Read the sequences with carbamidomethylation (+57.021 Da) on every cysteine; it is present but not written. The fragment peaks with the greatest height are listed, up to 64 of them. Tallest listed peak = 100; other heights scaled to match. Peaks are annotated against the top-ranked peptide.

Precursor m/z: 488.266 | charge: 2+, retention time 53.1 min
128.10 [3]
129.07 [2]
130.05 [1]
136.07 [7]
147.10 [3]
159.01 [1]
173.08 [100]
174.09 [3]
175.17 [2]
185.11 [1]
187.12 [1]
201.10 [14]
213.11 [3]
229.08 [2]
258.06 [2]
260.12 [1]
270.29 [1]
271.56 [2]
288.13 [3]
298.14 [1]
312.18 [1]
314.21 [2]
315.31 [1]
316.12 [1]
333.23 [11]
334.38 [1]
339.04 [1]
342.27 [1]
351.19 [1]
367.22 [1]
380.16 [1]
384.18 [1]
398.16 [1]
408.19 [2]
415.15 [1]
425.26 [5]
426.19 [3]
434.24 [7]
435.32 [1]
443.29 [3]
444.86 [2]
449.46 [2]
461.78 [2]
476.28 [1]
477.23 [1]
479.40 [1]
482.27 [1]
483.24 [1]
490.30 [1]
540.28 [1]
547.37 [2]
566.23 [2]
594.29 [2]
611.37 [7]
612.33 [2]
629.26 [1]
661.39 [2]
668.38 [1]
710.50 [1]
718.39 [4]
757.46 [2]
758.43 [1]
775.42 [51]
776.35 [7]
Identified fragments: 147.10 y1, 333.23 y2, 434.24 y3, 718.39 y6, 775.42 y7, 201.10 b2, 173.08 a2, 435.32 y3 13C, 776.35 y7 13C
Match: SLGGNLTWK (confident, 99%)
Modified residues: none
Molecular formula: C44H70N12O13
Calculated mass: 974.5185 Da
Cleavages seen: 5 of 8
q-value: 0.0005
Observed mass: 974.517 Da

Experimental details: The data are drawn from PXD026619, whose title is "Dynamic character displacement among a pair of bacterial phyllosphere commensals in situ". Species in the dataset: Rhizobium sp. Leaf68 and Sphingomonas sp. Leaf257. Two leaf commensal bacteria, Sphingomonas Leaf257 and Rhizobium Leaf68, were recovered from Arabidopsis phyllosphere after mono- or co-colonization and their proteomes compared. Growth on agar served as a reference to in planta conditions. The aim was to test whether co-occurrence shifts proteome allocation. Digestion of the proteins employed trypsin. Measured on Orbitrap Fusion (HCD). The fragment scans are low resolution (about ±0.5 m/z).